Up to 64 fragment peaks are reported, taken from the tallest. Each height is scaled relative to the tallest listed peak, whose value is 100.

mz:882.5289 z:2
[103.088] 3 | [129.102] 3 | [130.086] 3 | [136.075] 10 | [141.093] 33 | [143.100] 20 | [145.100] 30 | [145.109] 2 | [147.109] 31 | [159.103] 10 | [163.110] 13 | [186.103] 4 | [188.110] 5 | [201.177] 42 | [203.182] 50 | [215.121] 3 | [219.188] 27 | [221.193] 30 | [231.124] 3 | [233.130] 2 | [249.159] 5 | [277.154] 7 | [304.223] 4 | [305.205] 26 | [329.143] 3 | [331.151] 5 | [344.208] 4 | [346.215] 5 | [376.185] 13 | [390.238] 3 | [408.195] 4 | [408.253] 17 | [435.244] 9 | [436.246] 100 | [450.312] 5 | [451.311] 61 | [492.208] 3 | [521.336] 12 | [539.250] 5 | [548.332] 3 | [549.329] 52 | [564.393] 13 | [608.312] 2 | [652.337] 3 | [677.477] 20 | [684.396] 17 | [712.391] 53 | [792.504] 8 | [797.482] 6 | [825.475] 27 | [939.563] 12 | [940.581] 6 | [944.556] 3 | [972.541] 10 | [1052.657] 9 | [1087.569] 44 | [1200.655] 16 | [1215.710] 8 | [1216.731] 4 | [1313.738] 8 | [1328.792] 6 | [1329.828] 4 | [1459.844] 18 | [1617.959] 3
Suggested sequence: [iTRAQ8plex]-MLYLFDLIK[iTRAQ8plex] - 99%
Chemical formula: C71[13C]14H138N16[15N]2O19S
Share of listed intensity explained: 52%
Cleavages seen: 8 of 8
Order not shown by the fragments: none
Explained peaks: b1 (436.246), y1 (451.311), b3 (712.391), b2 (549.329), b6 (1087.569), b4 (825.475), y3 (677.477), a3 (684.396), a1 (408.253), b7 (1200.655), y2 (564.393), a2 (521.336), y5 (939.563), b5 (972.541), imm(Y) (136.075), y6 (1052.657), b8 (1313.738), y4 (792.504), y7 (1215.710), y8 (1328.792), a4 (797.482)

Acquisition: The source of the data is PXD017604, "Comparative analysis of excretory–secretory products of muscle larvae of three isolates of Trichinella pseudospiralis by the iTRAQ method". Species of origin: Trichinella pseudospiralis. Recorded for this sample: material: excretory-secretory products of muscle larvae; time: muscle larva stage; isolates mixed: USA, Australia, Russia (2 channels each). The digest was prepared with trypsin. The experiment used Q Exactive as its mass spectrometer.